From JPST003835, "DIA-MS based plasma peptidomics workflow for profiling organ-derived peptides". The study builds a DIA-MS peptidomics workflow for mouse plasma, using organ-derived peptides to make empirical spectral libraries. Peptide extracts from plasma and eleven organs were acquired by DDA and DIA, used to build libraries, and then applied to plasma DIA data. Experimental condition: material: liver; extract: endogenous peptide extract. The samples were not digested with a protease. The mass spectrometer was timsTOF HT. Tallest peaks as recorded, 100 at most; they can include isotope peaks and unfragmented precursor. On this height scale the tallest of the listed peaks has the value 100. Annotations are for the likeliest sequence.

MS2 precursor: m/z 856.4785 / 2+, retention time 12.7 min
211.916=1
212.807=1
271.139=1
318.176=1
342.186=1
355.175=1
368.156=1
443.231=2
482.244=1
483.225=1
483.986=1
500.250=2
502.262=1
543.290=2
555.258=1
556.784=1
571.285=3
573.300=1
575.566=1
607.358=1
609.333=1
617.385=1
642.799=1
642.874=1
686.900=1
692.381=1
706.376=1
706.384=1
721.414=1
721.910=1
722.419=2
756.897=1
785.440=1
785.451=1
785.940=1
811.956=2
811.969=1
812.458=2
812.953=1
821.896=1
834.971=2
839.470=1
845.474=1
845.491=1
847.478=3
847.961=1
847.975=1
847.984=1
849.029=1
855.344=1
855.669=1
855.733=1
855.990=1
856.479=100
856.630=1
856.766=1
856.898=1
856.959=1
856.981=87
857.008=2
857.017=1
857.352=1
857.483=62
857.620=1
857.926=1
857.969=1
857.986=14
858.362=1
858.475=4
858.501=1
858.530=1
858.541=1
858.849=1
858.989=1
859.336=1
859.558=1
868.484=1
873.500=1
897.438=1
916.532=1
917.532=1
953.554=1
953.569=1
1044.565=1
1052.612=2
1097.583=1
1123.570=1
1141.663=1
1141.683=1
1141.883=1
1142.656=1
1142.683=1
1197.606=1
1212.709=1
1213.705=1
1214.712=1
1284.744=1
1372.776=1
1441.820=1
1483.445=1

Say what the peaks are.
845.491 (y9); 916.532 (y10 +A); 1141.663 (y12 +PK); 1212.709 (y13 +A); 1441.820 (y16 +ASA); 721.414 (y16^2); 785.440 (y17^2 +Q); 271.139 (b3 +AAQ); 500.250 (b6 +ASA); 571.285 (b7 +A); 1197.606 (b14); 811.956 (b18^2); 482.244 (b6-H2O); 483.225 (b6-NH3); 543.290 (a7); 847.478 (precursor-H2O^2); 847.961 (precursor-NH3^2); 856.479 (precursor^2); 721.910 (y16^2 13C); 785.940 (y17^2 13C); 812.458 (b18^2 13C); 812.953 (b18^2 13C2); 847.975 (precursor-H2O^2 13C); 847.984 (precursor-H2O^2 13C); 1213.705 (y13 13C); 1214.712 (y13 13C2)

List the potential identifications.
AAQASAAPKAGTATGRIVA, 99%

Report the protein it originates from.
ATP synthase F(1) complex catalytic subunit beta, mitochondrial (Atp5f1b, P56480), residues 47 to 65.